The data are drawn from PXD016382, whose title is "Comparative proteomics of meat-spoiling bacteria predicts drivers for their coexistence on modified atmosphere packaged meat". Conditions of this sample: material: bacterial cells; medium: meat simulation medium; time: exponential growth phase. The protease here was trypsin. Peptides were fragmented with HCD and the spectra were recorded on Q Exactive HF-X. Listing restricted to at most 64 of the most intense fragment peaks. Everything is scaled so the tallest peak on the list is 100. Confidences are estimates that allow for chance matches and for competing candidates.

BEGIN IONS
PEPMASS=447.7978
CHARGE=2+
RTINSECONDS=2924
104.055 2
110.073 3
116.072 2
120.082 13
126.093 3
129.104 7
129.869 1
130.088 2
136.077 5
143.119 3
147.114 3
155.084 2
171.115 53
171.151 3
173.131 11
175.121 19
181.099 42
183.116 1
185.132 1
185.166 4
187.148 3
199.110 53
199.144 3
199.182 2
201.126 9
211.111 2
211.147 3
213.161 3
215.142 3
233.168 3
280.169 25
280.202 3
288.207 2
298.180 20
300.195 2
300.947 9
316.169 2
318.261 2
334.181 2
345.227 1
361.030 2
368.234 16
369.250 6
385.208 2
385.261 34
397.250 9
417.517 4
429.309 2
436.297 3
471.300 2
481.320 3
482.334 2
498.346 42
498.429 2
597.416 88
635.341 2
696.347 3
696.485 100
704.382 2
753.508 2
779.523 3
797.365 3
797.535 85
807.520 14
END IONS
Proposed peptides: {"PTVVLPLR": "firm"}
Calculated mass: 893.5698 Da
Error: +12.5 ppm
Bonds covered: 7 of 7
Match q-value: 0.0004
Precursor neutral mass: 893.581 Da
Cleavage: one end was not made by the enzyme
Order not shown by the fragments: none
Ion assignments:
696.485  y6
597.416  y5
797.535  y7
199.110  b2
171.115  a2
181.099  b2-H2O
498.346  y4
385.261  y3
280.169  b3-H2O
298.180  b3
175.121  y1
368.234  y3-NH3
173.131  internal-TV-CO
201.126  internal-TV
397.250  b4
185.166  internal-VL-CO
481.320  y4-NH3
779.523  y7-H2O
211.147  internal-LP
213.161  internal-VL
300.195  internal-TVV
288.207  y2
183.116  internal-TV-H2O